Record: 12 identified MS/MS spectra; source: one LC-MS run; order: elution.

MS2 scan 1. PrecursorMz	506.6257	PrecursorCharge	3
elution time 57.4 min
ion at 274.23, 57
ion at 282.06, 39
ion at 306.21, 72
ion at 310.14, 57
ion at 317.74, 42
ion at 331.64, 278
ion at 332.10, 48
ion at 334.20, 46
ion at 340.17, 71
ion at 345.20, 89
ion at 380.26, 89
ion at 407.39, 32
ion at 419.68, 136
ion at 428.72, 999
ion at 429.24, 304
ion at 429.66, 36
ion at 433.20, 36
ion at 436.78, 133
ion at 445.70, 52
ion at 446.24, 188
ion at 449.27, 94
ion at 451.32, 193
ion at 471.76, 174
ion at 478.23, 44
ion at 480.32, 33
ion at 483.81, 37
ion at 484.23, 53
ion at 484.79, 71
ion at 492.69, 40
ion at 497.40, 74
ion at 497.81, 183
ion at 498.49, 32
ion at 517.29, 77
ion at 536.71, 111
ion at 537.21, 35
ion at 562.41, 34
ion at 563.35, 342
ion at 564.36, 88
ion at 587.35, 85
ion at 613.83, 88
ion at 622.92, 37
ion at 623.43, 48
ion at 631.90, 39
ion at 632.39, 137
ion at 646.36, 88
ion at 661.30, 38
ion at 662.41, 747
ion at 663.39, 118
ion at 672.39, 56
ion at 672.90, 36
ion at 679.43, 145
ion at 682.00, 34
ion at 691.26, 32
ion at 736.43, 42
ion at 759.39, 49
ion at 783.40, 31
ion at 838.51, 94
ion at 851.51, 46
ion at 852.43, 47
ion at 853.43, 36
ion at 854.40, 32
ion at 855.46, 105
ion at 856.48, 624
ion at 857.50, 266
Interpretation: [+304.2071]-GSNVPLEATAVR (prob. 99%)
Precursor error: +1.2 ppm | Taxon: Streptomyces formicae | Order not fixed by the main ion series: G1-S2
Matched peaks: 274.23 [y2]; 334.20 [a1]; 345.20 [y3]; 380.26 [y7++]; 428.72 [y8++]; 436.78 [b6++]; 446.24 [y4]; 449.27 [b2]; 517.29 [y5]; 536.71 [b8++]; 563.35 [b3]; 564.36 [b3 13C]; 587.35 [b9++]; 613.83 [b10-H2O++]; 646.36 [y6]; 662.41 [b4]; 663.39 [b4 13C]; 672.39 [b11++]; 838.51 [y8-H2O]; 855.46 [b6-NH3]; 856.48 [y8]; 857.50 [y8 13C]

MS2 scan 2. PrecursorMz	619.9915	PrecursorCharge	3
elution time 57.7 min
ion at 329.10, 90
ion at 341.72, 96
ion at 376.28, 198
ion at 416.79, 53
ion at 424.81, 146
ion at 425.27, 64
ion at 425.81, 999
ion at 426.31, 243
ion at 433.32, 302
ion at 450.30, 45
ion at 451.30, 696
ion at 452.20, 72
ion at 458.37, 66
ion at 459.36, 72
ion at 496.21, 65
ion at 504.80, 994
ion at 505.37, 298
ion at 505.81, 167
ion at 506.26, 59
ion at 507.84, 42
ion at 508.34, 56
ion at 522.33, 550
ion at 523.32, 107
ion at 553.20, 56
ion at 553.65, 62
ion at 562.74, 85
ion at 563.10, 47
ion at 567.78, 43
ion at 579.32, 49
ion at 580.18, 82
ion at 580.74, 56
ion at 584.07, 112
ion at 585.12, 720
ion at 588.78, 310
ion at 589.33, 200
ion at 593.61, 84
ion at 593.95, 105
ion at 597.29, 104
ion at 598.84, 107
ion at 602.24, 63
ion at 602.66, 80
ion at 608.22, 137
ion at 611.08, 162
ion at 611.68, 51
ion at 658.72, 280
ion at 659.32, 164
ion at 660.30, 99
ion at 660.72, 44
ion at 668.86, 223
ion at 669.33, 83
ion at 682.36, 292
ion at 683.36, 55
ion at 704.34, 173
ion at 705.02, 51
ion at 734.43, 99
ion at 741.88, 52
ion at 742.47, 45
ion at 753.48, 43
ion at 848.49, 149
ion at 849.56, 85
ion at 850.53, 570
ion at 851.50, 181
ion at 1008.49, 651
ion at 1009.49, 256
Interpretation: [+304.2071]-APFNNC[+57.0215]PAC[+57.0215]AK[+304.2071] (prob. 99%)
Precursor error: +0.2 ppm | Taxon: Streptomyces formicae | Order not fixed by the main ion series: P2-N4
Matched peaks: 341.72 [y3++]; 376.28 [b1]; 424.81 [b5++]; 425.81 [y5++]; 433.32 [y1-H2O]; 451.30 [y1]; 452.20 [y1 13C]; 504.80 [b6++]; 522.33 [y2]; 523.32 [y2 13C]; 562.74 [y7++]; 588.78 [b8++]; 668.86 [b9++]; 682.36 [y3]; 683.36 [y3 13C]; 704.34 [b10++]; 734.43 [b4]; 741.88 [y10++]; 753.48 [y4]; 848.49 [b5]; 849.56 [b5 13C]; 850.53 [y5]; 851.50 [y5 13C]; 1008.49 [b6]; 1009.49 [b6 13C]

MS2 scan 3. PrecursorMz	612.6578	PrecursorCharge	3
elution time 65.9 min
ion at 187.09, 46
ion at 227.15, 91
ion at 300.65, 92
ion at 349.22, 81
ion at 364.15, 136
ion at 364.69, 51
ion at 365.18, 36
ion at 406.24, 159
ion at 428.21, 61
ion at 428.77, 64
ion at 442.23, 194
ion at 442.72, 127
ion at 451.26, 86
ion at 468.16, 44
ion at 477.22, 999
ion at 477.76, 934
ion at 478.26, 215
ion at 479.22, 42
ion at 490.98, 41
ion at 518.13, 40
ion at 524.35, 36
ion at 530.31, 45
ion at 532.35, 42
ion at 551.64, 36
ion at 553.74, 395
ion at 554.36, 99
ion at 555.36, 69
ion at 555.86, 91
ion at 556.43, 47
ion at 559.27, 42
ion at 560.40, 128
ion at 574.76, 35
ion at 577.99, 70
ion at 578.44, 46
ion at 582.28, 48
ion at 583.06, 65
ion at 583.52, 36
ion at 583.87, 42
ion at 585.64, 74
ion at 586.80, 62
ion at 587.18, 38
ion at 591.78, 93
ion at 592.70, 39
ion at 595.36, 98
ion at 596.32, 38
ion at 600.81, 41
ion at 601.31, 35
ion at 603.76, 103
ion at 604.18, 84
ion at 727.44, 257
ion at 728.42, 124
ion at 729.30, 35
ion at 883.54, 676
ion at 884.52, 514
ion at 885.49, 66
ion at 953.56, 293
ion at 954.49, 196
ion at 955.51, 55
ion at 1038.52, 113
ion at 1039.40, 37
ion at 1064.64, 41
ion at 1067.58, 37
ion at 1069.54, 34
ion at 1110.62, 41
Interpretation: [+304.2071]-TPPPWPEPTAEPGR (prob. 90%)
Precursor error: -1.2 ppm | Taxon: Streptomyces formicae | Order not fixed by the main ion series: T9-R14
Matched peaks: 349.22 [b4++]; 364.15 [y7++]; 406.24 [b1]; 428.77 [y8++]; 477.22 [y9++]; 603.76 [b8++]; 727.44 [y7]; 728.42 [y7 13C]; 883.54 [b5]; 953.56 [y9]; 954.49 [y9 13C]

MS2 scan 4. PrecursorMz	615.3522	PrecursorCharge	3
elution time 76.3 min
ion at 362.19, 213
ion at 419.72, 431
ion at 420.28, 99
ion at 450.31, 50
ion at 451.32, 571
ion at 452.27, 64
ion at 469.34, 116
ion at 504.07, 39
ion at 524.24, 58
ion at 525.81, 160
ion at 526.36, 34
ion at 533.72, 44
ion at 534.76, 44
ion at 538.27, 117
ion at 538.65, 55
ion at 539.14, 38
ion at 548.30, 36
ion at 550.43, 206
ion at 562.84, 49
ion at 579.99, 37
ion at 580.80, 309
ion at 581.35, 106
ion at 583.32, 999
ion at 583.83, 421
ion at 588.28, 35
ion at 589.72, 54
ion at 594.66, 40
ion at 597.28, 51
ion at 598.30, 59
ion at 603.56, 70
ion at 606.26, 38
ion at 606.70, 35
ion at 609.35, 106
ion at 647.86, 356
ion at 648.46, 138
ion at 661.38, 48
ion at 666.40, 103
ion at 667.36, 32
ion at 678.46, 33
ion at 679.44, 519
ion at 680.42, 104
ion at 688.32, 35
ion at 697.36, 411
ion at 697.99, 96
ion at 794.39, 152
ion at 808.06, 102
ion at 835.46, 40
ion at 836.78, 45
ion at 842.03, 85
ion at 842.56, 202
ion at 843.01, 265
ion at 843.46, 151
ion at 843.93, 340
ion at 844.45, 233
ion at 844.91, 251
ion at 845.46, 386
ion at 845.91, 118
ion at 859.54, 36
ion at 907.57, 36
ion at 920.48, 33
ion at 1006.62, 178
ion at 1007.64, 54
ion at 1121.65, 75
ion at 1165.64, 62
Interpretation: [+304.2071]-RFDDVLDEVK[+304.2071] (prob. 90%); alternatively [+304.2071]-RFDDVIDEVK[+304.2071] (prob. 10%)
I/L variants: identical fragment masses.
Precursor error: +0.6 ppm | Order not fixed by the main ion series: R1-D3
Matched peaks, taking the likeliest candidate: 362.19 [b3++]; 419.72 [b4++]; 451.32 [y1]; 452.27 [y1 13C]; 469.34 [b5++]; 525.81 [b6++]; 550.43 [y2]; 583.32 [b7++]; 609.35 [prec-H2O+++]; 647.86 [b8++]; 661.38 [y3-H2O]; 679.44 [y3]; 680.42 [y3 13C]; 697.36 [b9++]; 794.39 [y4]; 907.57 [y5]; 920.48 [b5-NH3]; 1006.62 [y6]; 1007.64 [y6 13C]; 1121.65 [y7]; 1165.64 [b7]

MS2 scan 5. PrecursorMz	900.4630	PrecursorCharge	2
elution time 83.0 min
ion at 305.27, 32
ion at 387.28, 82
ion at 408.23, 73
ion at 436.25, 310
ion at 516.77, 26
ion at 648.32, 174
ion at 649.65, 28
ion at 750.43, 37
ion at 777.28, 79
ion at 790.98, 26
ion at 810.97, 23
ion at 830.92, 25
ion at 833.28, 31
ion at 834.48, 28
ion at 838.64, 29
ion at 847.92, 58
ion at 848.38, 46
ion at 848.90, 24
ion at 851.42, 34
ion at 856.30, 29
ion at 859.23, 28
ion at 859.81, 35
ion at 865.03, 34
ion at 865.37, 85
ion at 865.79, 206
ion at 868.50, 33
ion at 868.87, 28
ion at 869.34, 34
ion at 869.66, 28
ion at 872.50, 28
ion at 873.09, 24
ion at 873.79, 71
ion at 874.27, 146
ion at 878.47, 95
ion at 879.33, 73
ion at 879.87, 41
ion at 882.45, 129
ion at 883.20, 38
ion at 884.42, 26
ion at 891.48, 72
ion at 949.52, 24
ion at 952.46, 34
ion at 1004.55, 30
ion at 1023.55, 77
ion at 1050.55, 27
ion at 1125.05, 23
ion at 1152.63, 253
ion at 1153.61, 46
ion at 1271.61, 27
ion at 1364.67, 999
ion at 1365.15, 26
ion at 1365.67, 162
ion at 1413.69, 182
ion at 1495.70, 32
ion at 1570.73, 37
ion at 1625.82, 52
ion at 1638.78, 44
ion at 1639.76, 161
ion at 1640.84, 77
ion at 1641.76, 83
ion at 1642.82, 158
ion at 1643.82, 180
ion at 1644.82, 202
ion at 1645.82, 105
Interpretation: [+304.2071]-MPDEATTFTDLVR (prob. 99%)
Precursor error: +1.0 ppm | Taxon: Streptomyces formicae | Order not fixed by the main ion series: P2-D3, F8-D10, L11-V12
Matched peaks: 387.28 [y3]; 408.23 [a1]; 436.25 [b1]; 648.32 [b3]; 750.43 [y6]; 777.28 [b4]; 848.38 [b5]; 851.42 [y7]; 891.48 [prec-H2O++]; 949.52 [b6]; 952.46 [y8]; 1023.55 [y9]; 1050.55 [b7]; 1152.63 [y10]; 1153.61 [y10 13C]; 1364.67 [y12]; 1413.69 [b10]; 1625.82 [b12]

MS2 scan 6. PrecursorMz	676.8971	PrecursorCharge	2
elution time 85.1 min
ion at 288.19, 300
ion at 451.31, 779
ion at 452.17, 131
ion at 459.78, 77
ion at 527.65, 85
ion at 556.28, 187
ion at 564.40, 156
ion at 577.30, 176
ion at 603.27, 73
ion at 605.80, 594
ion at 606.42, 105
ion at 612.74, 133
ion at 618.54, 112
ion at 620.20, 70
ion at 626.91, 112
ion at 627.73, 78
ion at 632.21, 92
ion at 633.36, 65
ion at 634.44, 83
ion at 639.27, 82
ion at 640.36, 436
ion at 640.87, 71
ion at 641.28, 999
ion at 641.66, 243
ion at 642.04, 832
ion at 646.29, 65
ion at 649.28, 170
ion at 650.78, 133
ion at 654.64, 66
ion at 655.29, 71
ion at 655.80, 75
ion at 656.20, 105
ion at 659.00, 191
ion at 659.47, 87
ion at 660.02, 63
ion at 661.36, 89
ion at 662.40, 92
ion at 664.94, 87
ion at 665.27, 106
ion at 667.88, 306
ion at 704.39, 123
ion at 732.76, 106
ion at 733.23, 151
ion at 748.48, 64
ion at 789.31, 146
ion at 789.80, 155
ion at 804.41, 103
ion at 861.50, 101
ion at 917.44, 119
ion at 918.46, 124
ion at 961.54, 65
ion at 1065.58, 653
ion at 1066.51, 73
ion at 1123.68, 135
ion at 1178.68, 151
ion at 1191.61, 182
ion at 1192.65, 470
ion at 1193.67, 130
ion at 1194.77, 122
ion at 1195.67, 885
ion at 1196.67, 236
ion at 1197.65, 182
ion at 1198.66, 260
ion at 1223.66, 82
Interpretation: [+304.2071]-SGAEVLGFLR (prob. 99%)
Precursor error: +0.9 ppm | Order not fixed by the main ion series: G2-E4
Matched peaks: 288.19 [y2]; 649.28 [b4]; 667.88 [prec-H2O++]; 704.39 [y6]; 748.48 [b5]; 861.50 [b6]; 918.46 [b7]; 961.54 [y9]; 1065.58 [b8]; 1066.51 [b8 13C]; 1178.68 [b9]

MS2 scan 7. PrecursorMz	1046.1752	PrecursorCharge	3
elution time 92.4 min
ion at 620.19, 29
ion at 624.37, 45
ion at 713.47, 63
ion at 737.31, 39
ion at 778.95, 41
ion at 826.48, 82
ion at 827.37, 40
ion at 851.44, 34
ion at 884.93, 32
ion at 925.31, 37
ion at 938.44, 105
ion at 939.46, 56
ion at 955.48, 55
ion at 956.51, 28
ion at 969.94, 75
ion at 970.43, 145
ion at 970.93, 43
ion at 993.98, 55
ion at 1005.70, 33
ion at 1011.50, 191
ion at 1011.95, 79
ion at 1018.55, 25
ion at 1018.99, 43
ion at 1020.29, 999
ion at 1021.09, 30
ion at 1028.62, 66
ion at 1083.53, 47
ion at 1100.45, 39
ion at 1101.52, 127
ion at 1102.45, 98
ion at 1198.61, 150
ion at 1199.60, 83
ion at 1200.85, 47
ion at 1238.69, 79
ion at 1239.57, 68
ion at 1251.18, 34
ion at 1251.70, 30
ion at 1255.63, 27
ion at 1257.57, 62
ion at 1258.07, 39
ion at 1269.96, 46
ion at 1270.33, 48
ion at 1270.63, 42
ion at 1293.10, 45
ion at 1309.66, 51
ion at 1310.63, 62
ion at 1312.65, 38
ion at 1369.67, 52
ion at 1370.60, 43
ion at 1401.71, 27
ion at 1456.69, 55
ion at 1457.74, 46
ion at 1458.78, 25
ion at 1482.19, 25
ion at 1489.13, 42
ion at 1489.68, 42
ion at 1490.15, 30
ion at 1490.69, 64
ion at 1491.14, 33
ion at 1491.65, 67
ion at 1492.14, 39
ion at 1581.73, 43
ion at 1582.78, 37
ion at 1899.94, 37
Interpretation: [+304.2071]-GFGFIEQDGGGPDVFAHYSNIASSGFR (prob. 99%)
Precursor error: +0.9 ppm | Order not fixed by the main ion series: G1-F4, Q7-D8, P12-D13, A16-H17, A22-R27
Matched peaks: 624.37 [y6]; 713.47 [b4]; 737.31 [y7]; 826.48 [b5]; 827.37 [b5 13C]; 851.44 [y8]; 938.44 [y9]; 939.46 [y9 13C]; 955.48 [b6]; 956.51 [b6 13C]; 970.43 [y19++]; 1101.52 [y10]; 1102.45 [y10 13C]; 1198.61 [b8]; 1199.60 [b8 13C]; 1255.63 [b9]; 1309.66 [y12]; 1312.65 [b10]; 1369.67 [b11]; 1370.60 [b11 13C]; 1456.69 [y13]; 1457.74 [y13 13C]; 1581.73 [b13]; 1582.78 [b13 13C]

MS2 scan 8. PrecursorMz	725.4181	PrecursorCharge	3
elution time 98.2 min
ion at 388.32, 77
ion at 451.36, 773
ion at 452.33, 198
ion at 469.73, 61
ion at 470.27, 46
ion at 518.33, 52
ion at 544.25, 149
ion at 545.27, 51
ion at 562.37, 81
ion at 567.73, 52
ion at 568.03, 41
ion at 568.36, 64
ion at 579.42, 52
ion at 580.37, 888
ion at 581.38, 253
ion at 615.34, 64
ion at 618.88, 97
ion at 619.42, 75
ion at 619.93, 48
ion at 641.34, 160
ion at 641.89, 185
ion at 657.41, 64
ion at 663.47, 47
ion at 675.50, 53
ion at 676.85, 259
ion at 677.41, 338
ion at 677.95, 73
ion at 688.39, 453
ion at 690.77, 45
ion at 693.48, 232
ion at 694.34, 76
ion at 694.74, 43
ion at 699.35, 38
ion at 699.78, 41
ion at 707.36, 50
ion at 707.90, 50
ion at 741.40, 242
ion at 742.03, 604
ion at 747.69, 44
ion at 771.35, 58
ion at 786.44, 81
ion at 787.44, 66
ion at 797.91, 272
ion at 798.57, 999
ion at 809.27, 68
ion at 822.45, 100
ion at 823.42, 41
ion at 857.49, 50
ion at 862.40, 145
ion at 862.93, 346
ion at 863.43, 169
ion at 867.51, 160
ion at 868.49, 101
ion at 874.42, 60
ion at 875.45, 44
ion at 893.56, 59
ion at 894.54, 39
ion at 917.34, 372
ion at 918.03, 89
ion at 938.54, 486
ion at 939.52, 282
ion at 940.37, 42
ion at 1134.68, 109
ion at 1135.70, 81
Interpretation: [+304.2071]-VSTAGFAPVFAELEK[+304.2071] (prob. 99%)
Precursor error: +2.1 ppm | Taxon: Streptomyces formicae | Order not fixed by the main ion series: V1-A4, G5-F6
Matched peaks: 451.36 [y1]; 452.33 [y1 13C]; 518.33 [b8++]; 562.37 [y2-H2O]; 568.03 [b9++]; 580.37 [y2]; 581.38 [y2 13C]; 618.88 [y8++]; 641.34 [b10++]; 663.47 [b4]; 675.50 [y3-H2O]; 676.85 [b11++]; 693.48 [y3]; 694.34 [y3 13C]; 741.40 [b12++]; 797.91 [b13++]; 822.45 [y4]; 823.42 [y4 13C]; 862.93 [b14++]; 867.51 [b6]; 868.49 [b6 13C]; 893.56 [y5]; 894.54 [y5 13C]; 938.54 [b7]; 939.52 [b7 13C]; 1134.68 [b9]; 1135.70 [b9 13C]

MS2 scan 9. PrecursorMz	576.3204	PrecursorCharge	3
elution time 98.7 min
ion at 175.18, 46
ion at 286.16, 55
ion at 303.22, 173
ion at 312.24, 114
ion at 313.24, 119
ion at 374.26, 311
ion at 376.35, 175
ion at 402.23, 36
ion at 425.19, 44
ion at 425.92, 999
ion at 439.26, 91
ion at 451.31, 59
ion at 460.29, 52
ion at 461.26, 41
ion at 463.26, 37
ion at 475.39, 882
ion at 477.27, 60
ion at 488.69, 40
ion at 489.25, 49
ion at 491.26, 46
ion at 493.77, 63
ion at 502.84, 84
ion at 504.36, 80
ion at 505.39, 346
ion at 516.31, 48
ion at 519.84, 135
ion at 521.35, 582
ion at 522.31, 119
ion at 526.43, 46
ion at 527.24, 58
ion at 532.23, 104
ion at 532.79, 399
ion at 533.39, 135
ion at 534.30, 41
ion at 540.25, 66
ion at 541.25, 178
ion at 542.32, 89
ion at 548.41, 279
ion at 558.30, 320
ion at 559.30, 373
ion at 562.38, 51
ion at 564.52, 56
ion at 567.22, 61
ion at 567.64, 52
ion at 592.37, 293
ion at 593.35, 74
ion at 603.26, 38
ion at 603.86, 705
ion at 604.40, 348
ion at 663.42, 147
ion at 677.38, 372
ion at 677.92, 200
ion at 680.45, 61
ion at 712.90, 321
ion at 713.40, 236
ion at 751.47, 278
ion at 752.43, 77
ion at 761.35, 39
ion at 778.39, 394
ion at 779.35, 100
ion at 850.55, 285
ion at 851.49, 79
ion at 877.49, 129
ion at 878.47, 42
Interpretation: [+304.2071]-EVFAVVDAAFAQR (prob. 99%)
Precursor error: +1.1 ppm | Taxon: Streptomyces formicae | Order not fixed by the main ion series: E1-V2
Matched peaks: 175.18 [y1]; 286.16 [y2-NH3]; 303.22 [y2]; 374.26 [y3]; 376.35 [b4++]; 425.92 [b5++]; 439.26 [y8++]; 475.39 [b6++]; 504.36 [y4-NH3]; 505.39 [a2]; 521.35 [y4]; 522.31 [y4 13C]; 532.79 [b7++]; 533.39 [b2]; 534.30 [b2 13C]; 559.30 [b8-H2O++]; 592.37 [y5]; 593.35 [y5 13C]; 603.86 [b9++]; 663.42 [y6]; 677.38 [b10++]; 680.45 [b3]; 712.90 [b11++]; 751.47 [b4]; 752.43 [b4 13C]; 778.39 [y7]; 779.35 [y7 13C]; 850.55 [b5]; 851.49 [b5 13C]; 877.49 [y8]; 878.47 [y8 13C]

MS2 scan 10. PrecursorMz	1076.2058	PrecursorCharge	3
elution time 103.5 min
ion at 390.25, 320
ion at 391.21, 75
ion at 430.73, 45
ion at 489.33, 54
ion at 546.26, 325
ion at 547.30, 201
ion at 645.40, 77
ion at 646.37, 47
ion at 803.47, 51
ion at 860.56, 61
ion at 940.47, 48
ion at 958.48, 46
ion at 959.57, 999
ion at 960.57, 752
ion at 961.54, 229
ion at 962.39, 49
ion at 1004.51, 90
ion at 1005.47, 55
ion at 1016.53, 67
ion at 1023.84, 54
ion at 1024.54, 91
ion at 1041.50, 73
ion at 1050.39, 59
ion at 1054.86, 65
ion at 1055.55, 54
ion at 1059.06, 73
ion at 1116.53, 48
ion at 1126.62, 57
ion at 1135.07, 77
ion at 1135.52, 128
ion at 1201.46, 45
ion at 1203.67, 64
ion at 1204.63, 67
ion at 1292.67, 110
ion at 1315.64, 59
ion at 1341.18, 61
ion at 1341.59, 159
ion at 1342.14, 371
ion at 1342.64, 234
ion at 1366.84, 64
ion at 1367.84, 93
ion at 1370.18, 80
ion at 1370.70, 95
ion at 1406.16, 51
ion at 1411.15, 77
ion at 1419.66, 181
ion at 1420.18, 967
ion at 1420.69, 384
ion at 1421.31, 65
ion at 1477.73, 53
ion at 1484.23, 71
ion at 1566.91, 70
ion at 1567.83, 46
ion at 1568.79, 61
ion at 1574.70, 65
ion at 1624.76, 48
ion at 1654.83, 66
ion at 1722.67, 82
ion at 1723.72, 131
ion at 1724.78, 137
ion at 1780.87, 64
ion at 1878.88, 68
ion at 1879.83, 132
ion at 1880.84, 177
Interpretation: [+304.2071]-AVAGEAGVPFYSISGSDFVEM[+15.9949]FVGVGASR (prob. 90%)
Precursor error: -0.7 ppm | Taxon: Streptomyces formicae | Order not fixed by the main ion series: A1-A6, P9-F10, S12-I13, S14-F22, V23-G24, G26-R29
Matched peaks: 390.25 [y4]; 391.21 [y4 13C]; 489.33 [y5]; 546.26 [y6 or b3]; 645.40 [y7]; 803.47 [b6]; 860.56 [b7]; 959.57 [b8]; 960.57 [b8 13C]; 1135.52 [b20-H2O++]; 1203.67 [b10]; 1341.59 [y26++ or b23++]; 1366.84 [b11]; 1367.84 [y27-H2O++]; 1419.66 [b25++]; 1566.91 [b13]; 1567.83 [b13 13C]

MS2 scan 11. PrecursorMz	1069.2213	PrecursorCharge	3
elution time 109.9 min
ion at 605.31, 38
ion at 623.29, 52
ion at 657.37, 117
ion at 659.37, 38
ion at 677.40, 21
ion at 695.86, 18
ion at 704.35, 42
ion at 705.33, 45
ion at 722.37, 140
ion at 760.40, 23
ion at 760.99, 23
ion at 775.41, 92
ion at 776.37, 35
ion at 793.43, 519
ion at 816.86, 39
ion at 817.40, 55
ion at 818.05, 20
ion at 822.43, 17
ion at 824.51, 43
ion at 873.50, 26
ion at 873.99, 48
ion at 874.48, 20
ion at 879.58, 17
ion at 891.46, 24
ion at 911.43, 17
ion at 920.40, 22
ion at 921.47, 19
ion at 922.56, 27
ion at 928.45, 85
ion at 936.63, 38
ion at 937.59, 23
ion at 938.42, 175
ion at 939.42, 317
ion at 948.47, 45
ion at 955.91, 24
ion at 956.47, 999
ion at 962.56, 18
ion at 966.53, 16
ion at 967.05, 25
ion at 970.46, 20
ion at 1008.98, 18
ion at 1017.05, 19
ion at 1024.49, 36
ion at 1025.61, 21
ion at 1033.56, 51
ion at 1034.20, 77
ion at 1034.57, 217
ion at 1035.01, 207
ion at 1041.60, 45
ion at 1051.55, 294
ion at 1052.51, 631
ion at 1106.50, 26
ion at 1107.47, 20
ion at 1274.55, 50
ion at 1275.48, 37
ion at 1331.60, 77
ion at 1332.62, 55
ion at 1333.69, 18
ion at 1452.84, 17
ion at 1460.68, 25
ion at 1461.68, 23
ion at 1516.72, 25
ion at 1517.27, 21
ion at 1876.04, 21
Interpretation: [+304.2071]-IVFSAGGPPFIELIEGPAGSAWDASEGAR (prob. 90%)
Precursor error: +0.1 ppm | Taxon: Streptomyces formicae | Order not fixed by the main ion series: I1-A5, P9-I14, P17-A18, G19-A21, D23-R29
Matched peaks: 657.37 [y14-H2O++]; 705.33 [y7]; 822.43 [b5]; 879.58 [b6]; 891.46 [y8]; 936.63 [b7]; 937.59 [b7 13C]; 938.42 [b15++]; 956.47 [y19-NH3++ or y19-H2O++]; 1033.56 [b8]; 1041.60 [b18-H2O++]; 1106.50 [y11]; 1107.47 [y11 13C]; 1274.55 [y13]; 1275.48 [y13 13C]; 1331.60 [y14]; 1332.62 [y14 13C]; 1460.68 [y15]; 1461.68 [y15 13C]

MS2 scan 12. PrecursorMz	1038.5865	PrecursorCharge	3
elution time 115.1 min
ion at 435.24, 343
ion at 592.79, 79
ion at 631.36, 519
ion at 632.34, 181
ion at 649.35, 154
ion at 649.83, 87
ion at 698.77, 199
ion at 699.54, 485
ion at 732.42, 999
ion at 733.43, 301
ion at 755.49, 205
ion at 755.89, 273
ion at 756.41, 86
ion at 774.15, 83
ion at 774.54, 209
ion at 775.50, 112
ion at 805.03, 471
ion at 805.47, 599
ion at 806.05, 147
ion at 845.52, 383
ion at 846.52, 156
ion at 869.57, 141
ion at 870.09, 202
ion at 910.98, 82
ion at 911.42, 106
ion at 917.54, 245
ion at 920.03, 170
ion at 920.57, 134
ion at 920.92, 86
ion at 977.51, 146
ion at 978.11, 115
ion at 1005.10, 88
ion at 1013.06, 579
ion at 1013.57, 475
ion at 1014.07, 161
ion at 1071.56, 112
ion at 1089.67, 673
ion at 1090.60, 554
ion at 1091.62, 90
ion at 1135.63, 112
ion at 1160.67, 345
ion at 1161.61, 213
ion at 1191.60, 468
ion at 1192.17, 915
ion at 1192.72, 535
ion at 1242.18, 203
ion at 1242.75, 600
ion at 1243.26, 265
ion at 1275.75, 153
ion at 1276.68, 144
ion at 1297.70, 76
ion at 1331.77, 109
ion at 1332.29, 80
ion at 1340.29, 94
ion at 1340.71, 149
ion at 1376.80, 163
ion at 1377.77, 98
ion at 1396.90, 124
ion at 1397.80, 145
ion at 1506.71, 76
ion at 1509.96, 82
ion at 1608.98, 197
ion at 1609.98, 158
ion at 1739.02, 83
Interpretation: [+304.2071]-DALAVAPLELVLVETDAPFLTPVPYR (prob. 99%)
Precursor error: -0.3 ppm | Taxon: Streptomyces formicae | Order not fixed by the main ion series: D1-V5, A6-E9, P18-L20, P22-V23, P24-R26
Matched peaks: 435.24 [y3]; 592.79 [b9++]; 631.36 [y5]; 632.34 [y5 13C]; 732.42 [y6]; 733.43 [y6 13C]; 755.49 [b12++]; 774.54 [b5]; 775.50 [b5 13C]; 805.47 [b13++]; 845.52 [y7 or b6]; 869.57 [b14++]; 920.03 [b15++]; 977.51 [b16++]; 1013.06 [b17++]; 1071.56 [y9-H2O]; 1089.67 [y9]; 1090.60 [y9 13C]; 1160.67 [y10]; 1161.61 [y10 13C]; 1192.17 [b20++]; 1242.18 [b21++]; 1275.75 [y11]; 1276.68 [y11 13C]; 1297.70 [b10]; 1340.71 [b23++]; 1376.80 [y12]; 1377.77 [y12 13C]; 1396.90 [b11]; 1509.96 [b12]; 1608.98 [b13]; 1609.98 [b13 13C]

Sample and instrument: The sample comes from Streptomyces formicae. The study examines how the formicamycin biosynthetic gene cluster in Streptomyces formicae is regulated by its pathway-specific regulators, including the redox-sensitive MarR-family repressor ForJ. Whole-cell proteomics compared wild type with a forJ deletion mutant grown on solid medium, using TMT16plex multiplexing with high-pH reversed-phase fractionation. Conditions of this sample: material: whole-cell biomass; medium: SFM agar; time: 5 days growth. The peptides come from proteins digested with trypsin. Peptides were fragmented with CID and the spectra were recorded on Orbitrap Eclipse. Low-resolution MS/MS; allow 0.5 m/z on fragment masses.